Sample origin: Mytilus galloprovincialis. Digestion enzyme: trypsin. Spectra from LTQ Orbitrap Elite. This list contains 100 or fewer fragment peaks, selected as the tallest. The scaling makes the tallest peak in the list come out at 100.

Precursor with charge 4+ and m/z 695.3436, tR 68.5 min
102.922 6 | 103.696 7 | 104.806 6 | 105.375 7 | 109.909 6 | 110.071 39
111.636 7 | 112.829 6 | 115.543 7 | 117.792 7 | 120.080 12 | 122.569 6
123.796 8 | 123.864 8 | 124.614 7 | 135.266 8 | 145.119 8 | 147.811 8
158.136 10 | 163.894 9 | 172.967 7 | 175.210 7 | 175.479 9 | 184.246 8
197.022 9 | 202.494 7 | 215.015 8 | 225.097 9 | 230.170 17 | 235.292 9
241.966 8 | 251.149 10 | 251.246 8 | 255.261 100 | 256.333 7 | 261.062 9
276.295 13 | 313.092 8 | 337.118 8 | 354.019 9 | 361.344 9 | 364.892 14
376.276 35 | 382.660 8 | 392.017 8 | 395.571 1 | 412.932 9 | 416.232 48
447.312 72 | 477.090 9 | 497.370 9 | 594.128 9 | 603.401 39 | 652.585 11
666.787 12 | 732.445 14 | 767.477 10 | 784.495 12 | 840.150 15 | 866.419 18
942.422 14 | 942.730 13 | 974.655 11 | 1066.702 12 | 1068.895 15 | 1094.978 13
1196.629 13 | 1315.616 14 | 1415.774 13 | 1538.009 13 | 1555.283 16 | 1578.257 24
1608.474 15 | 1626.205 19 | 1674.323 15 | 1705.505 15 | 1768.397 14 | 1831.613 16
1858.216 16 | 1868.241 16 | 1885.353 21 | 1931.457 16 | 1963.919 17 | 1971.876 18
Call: [TMT6plex]-ADPTHDHLHSFNSDDQEGVAK[TMT6plex]
Chance of being right: 90%
Runners-up: -
PTMs: a TMT 6/10/11-plex tag on the N-terminus and a TMT 6/10/11-plex tag on K21
Molecular formula: C113[13C]8H182N32[15N]2O41
Precursor mass error: +1.5 ppm
Intensity explained: 25%
Cleavages seen: 6 of 20
Order not shown by the fragments: A1-D2, P3-D6, H7-Q16, G18-V19
Labelled peaks:
376.276 → y1
447.312 → y2
603.401 → y4
732.445 → y5
416.232 → b2
866.419 → b6
110.071 → imm(H)
120.080 → imm(F)
230.170 → cleaved tag